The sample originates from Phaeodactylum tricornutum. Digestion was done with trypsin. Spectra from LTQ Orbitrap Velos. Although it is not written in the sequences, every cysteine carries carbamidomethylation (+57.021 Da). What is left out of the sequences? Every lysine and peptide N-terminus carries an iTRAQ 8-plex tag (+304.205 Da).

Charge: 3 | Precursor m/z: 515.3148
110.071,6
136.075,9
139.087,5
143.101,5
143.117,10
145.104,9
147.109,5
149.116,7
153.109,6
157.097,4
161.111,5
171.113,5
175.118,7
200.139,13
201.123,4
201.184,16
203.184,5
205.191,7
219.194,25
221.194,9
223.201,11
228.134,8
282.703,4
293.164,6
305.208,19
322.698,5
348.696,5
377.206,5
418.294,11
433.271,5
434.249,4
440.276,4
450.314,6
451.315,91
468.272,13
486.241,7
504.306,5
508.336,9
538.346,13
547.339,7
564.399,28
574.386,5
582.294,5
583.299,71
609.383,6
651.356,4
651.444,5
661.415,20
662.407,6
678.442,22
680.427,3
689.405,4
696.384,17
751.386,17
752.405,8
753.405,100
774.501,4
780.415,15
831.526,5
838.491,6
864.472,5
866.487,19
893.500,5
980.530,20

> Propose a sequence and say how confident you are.
- YDLGLNLK: 0.99

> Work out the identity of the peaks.
136.08 [imm Y], 143.12 [int LG-CO], 171.11 [int LG], 200.14 [int LN-CO], 228.13 [int LN], 282.70 [y2++], 305.21 [tag ion], 440.28 [a1], 451.32 [y1], 468.27 [b1], 564.40 [y2], 583.30 [b2], 661.42 [y3-NH3], 678.44 [y3], 696.38 [b3], 753.41 [b4], 774.50 [y4-NH3], 831.53 [y5-NH3], 838.49 [a5], 866.49 [b5], 980.53 [b6]

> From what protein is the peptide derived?
Uncharacterized protein (PTTT1_LOCUS3960, A0A8J9S292), residues 285 to 292.

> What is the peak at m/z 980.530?
m/z 980.530: b6, the first 6 residues (YDLGLN), charge 1+.